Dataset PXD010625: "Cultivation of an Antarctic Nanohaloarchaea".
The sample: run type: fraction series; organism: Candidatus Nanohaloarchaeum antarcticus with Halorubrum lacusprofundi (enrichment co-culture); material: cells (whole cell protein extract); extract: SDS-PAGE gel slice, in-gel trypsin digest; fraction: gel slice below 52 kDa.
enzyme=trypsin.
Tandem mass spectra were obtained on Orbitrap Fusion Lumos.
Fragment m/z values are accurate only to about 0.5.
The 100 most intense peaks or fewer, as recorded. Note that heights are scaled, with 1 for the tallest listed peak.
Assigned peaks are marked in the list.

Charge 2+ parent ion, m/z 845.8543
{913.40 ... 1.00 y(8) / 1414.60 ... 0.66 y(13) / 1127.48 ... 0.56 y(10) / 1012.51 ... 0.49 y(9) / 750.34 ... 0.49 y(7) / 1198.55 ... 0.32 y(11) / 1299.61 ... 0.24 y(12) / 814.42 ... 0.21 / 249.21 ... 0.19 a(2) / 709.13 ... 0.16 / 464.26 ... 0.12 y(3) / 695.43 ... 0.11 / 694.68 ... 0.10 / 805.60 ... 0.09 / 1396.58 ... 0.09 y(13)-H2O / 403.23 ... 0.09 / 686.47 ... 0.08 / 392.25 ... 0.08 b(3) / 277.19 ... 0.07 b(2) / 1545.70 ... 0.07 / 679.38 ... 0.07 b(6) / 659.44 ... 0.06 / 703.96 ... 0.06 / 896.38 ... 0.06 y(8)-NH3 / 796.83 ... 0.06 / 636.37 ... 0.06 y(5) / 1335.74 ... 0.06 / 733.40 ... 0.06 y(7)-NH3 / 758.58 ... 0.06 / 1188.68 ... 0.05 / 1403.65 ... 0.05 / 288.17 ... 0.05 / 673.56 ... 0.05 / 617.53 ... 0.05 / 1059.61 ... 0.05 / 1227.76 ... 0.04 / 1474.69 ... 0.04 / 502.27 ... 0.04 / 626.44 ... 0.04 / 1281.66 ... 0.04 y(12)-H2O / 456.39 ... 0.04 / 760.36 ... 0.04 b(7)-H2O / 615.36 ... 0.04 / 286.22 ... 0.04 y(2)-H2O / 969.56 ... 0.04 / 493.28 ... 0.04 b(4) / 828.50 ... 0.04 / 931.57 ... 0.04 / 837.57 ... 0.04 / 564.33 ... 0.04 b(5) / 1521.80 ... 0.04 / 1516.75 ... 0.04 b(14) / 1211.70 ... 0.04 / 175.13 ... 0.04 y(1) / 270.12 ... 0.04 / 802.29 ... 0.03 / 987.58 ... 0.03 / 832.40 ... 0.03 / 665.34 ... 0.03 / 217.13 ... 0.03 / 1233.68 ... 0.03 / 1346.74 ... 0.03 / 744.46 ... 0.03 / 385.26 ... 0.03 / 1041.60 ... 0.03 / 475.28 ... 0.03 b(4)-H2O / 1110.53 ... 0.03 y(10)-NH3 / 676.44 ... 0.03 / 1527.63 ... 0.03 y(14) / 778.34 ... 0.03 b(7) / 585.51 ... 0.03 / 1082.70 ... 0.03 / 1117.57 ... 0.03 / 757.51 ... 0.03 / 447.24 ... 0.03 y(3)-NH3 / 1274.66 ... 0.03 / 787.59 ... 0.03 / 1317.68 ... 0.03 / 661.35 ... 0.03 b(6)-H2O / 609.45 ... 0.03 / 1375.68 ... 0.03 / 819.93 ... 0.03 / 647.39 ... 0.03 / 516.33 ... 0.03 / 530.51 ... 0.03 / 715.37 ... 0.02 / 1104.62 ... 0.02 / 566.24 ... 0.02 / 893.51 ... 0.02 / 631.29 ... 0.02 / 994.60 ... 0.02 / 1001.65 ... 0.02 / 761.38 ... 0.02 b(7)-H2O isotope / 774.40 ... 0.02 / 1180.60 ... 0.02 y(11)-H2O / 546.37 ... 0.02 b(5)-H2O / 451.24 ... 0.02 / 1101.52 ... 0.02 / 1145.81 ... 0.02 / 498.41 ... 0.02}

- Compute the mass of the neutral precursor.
  Multiplying (m/z − 1.00728) by 2 gives a neutral mass of 1689.694 Da.

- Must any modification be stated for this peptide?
  Yes, as follows: carbamidomethylation on C13.

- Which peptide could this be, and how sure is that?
  YIDTADVYGGGDC[+57.0215]ER
Reliability: near certain

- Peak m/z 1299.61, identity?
  For m/z 1299.61, the assignment is y(12): the last 12 residues (TADVYGGGDCER), charge 1+.

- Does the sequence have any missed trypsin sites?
  None were missed.

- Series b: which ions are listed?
  b2, b3, b4, b5, b6, b7 and b14.

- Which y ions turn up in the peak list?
  y1, y3, y5, y7, y8, y9, y10, y11, y12, y13 and y14.